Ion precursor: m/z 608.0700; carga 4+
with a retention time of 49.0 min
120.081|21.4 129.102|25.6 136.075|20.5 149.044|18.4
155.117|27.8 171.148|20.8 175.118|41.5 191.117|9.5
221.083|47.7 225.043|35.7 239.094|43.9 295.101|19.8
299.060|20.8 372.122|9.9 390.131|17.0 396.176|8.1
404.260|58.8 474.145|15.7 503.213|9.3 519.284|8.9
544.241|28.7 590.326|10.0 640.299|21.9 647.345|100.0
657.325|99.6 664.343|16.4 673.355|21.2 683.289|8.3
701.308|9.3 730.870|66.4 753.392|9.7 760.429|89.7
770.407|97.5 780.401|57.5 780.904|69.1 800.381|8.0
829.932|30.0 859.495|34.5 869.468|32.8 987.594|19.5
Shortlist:
  [+42.0106]-LEEMLIVVDENDKVIGADTKR (prob. 99%)
Mods: acetylation on the N-terminus; Formula: C104H177N27O37S; Monoisotopic mass: 2428.2519 Da; Mass error: -0.4 ppm; Protein's organism: Homo sapiens
What each peak is: 647.345: y(6); 760.429: y(7); 780.904: y(14)²⁺+i; 730.870: y(13)²⁺; 404.260: y(3); 780.401: y(14)²⁺; 175.118: y(1); 859.495: y(8); 829.932: y(15)²⁺; 640.299: b(5)-H2O; 673.355: y(12)²⁺; 987.594: y(9); 390.131: internal EEM; 664.343: y(12)-H2O²⁺; 474.145: internal DEND; 590.326: y(5); 372.122: internal EEM-H2O; 753.392: b(6)-H2O; 503.213: internal EEML; 519.284: y(4); 396.176: b(3)-H2O

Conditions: Species of origin: Homo sapiens. Proteolytic enzyme: trypsin. The experiment used HCD for fragmentation.